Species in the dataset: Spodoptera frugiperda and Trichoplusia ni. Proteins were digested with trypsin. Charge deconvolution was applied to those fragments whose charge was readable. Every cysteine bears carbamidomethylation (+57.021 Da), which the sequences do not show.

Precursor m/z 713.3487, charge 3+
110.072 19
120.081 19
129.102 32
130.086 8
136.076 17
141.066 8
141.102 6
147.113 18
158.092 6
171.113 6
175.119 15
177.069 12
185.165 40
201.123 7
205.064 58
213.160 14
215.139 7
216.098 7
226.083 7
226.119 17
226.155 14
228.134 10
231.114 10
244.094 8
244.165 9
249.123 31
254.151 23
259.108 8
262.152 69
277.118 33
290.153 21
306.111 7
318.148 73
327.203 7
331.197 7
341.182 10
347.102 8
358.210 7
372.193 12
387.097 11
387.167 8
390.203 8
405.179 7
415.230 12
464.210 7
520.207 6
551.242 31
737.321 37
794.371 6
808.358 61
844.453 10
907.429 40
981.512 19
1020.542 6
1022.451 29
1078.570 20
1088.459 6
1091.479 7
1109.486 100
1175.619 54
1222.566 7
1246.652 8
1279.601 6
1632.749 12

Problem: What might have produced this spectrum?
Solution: EFLVQCDAPPHSATGLGPNK
Certainty: 98%

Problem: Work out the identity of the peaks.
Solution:
y12: 1175.619
b2: 277.118
y1-H2O: 129.102
a2: 249.123
y11: 1078.570
y10: 981.512
immonium F: 120.081
immonium H: 110.072
y1: 147.113
b3-H2O: 372.193
y16-NH3: 1632.749
y4: 415.230
internal GLG: 228.134
y3-NH3: 341.182
y9: 844.453
b2-H2O: 259.108
b3: 390.203
y1-NH3: 130.086
y13: 1246.652
internal CDA: 347.102
y3: 358.210

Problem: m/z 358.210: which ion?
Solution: The signal at m/z 358.210 corresponds to y3, namely the last 3 residues (PNK), charge 1+.